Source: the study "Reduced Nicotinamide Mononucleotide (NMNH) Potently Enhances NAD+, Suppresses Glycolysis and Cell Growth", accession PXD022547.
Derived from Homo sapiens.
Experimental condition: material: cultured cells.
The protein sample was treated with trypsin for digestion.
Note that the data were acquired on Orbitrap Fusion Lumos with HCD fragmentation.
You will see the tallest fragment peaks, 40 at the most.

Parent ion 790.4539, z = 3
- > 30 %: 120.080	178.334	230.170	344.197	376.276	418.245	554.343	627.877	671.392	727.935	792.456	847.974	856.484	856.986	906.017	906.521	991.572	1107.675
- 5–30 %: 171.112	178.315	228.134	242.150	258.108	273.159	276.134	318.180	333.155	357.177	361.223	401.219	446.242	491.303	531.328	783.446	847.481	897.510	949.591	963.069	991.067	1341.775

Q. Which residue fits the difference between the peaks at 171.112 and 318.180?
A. The separation is 147.068, consistent with phenylalanine (F) at residue mass 147.068.

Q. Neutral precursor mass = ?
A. M = (m/z − 1.00728) × 3 = 2368.340 Da.

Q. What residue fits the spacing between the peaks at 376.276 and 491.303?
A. The observed gap, 115.027, agrees with the residue mass of aspartate (D), 115.027.

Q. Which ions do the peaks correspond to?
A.
- 376.28: y1 +K(+229.16)
- 491.30: y2 +D
- 1107.68: y6
- 554.34: y6^2
- 627.88: y7^2 +F
- 1341.78: y8 +S
- 671.39: y8^2
- 727.94: y9^2 +I
- 792.46: y10^2 +E
- 856.48: y11^2 +Q
- 906.02: y12^2 +V
- 991.07: y14^2 +GL
- 171.11: b2 +LG
- 318.18: b3 +F
- 446.24: b5 +AG
- 783.45: y10-18^2
- 847.48: y11-18^2
- 847.97: y11-17^2
- 897.51: y12-17^2
- 418.25: a5
- 228.13: int(VQ)
- 242.15: int(AGL)
- 258.11: int(QE)
- 276.13: int(GFA)
- 333.16: int(GFAG)
- 357.18: int(VQE)
- 120.08: immonium F
- 230.17: whole tag
- 856.99: y11^2+i
- 906.52: y12^2+i
- 991.57: y14^2+i

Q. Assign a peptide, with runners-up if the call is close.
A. LGFAGLVQEISFGTTK(+229.16)DK(+229.16)
Estimated probability: 0.99

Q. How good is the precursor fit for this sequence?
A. Theoretical m/z 790.4542; mass error -0.4 ppm.

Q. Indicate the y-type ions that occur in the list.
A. y1, y2, y6, y7, y8, y9, y10, y11, y12 and y14.

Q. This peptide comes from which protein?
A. T-complex protein 1 subunit epsilon (CCT5, P48643), residues 353 to 370.

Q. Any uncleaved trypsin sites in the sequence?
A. 1 (after K16).